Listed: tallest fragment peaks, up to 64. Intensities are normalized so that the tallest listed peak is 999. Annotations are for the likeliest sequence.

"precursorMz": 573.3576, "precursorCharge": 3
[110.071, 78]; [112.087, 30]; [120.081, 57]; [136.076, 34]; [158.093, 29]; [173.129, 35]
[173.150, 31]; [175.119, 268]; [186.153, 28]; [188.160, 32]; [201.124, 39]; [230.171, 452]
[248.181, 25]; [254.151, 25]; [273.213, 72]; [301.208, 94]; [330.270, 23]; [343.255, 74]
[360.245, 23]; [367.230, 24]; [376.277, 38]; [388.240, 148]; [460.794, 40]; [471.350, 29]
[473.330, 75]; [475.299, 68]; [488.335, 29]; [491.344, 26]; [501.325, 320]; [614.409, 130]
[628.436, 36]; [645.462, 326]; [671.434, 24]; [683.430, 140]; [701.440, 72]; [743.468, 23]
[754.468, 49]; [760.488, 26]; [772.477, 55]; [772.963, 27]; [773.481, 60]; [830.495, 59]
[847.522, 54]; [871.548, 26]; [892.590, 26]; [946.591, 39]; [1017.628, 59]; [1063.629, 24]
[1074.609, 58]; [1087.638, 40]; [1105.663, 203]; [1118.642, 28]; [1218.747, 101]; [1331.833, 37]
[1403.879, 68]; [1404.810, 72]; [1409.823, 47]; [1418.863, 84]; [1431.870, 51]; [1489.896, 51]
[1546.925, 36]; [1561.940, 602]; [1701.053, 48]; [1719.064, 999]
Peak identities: y1 +R at 175.12 | y3 +K[TMT6plex]L at 645.46 | y4 +D at 760.49 | y5 +S at 847.52 | y6 +V at 946.59 | y7 +A at 1017.63 | b1 +[TMT6plex]-A at 301.21 | b2 +S at 388.24 | b3 +L at 501.33 | b4 +I at 614.41 | b5 +S at 701.44 | b6 +A at 772.48 | b7 +V at 871.55 | y1-17 at 158.09 | y3-17 at 628.44 | y4-17 at 743.47 | y5-17 at 830.50 | y8-17 at 1087.64 | b5-18 at 683.43 | b6-18 at 754.47 | a1 at 273.21 | a2 at 360.25 | a3 at 473.33 | immonium R-17 at 112.09 | cleaved tag at 230.17
Best hit: [TMT6plex]-ASLISAVSDK[TMT6plex]LR (0.99)
Modifications: a TMT 6/10/11-plex tag on the N-terminus and a TMT 6/10/11-plex tag on K10
Elemental formula: C70[13C]8H138N18[15N]2O22
Monoisotopic mass: 1717.0504 Da
Bond coverage: 10 of 11
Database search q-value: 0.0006

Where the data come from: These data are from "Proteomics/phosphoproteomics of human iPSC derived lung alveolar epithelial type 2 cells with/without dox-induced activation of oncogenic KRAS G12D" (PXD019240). The biological material was derived from Homo sapiens. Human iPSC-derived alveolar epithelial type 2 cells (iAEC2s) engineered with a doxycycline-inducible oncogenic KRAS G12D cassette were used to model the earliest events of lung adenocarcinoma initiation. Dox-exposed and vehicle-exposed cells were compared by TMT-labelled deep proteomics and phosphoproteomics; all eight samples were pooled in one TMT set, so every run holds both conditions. Recorded for this sample: strain: iPSC line with NKX2-1 GFP and SFTPC tdTomato reporters; material: iPSC-derived alveolar epithelial type 2 cells; genotype: doxycycline-inducible KRAS G12D in AAVS1; extract: whole proteome; tmt mix: doxycycline vs vehicle. Proteins were cut into peptides with trypsin. Recorded on Q Exactive HF-X. Multiply charged fragments may be listed at their singly charged m/z, since the data were charge-deconvoluted.